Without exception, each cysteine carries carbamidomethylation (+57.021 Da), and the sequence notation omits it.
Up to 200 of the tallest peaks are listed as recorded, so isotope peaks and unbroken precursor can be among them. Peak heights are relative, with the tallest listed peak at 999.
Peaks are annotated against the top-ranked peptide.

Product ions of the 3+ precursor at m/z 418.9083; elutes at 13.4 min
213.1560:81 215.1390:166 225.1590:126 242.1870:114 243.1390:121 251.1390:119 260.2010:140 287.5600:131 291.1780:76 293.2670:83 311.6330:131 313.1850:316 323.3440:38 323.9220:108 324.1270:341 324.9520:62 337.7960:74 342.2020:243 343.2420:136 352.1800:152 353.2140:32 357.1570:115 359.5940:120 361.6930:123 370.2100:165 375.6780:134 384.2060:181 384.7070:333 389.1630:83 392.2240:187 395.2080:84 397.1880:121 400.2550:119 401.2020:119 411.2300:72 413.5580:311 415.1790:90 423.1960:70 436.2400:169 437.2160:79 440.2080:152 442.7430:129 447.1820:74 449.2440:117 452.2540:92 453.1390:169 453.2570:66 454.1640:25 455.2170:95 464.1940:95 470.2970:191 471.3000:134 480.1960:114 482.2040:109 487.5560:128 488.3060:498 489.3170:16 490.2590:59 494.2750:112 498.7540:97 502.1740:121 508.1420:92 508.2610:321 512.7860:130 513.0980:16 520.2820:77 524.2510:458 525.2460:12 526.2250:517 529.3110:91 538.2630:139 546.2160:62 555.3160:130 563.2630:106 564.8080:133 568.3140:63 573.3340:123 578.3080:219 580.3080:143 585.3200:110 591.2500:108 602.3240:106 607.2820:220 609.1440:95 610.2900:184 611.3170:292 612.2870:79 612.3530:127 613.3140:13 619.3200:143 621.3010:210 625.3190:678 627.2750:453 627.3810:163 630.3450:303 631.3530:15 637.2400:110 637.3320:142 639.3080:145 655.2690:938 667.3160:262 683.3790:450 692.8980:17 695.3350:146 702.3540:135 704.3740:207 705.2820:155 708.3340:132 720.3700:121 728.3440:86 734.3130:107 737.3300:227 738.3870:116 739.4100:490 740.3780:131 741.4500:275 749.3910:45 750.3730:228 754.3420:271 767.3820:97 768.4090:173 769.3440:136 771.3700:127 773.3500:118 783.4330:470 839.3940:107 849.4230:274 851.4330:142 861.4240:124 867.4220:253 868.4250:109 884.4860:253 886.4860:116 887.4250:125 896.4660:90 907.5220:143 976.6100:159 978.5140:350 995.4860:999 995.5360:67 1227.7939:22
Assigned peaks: 225.1590: b2-NH3, 242.1870: b2, 260.2010: y2, 313.1850: y5^2, 353.2140: b3-H2O, 384.2060: b7^2, 392.2240: y7^2, 440.2080: b8-NH3^2, 442.7430: y8^2, 470.2970: y4-H2O, 488.3060: y4, 498.7540: y9-NH3^2, 555.3160: b5-H2O, 573.3340: b5, 613.3140: b6-NH3, 630.3450: b6, 631.3530: b6 13C, 749.3910: b7-H2O, 750.3730: b7-NH3, 783.4330: y7, 884.4860: y8
Ranked matches:
#1 KLETTGHEVLK	99%
Mods: none
Formula: C55H95N15O18
Precursor mass error: +4.1 ppm
Intensity explained: 16%
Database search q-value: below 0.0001
Source protein: Dihydrolipoyl dehydrogenase (SAMN05444388_102205, A0A1M5IQ39)
Position in protein: 426-436
Neutral mass: 1253.703 Da
Order taken from the database: K1-L2, E8-V9, L10-K11

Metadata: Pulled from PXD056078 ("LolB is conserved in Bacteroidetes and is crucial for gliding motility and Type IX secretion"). The sample was prepared from Flavobacterium johnsoniae. Proteolytic enzyme: trypsin. The instrument used was timsTOF Pro.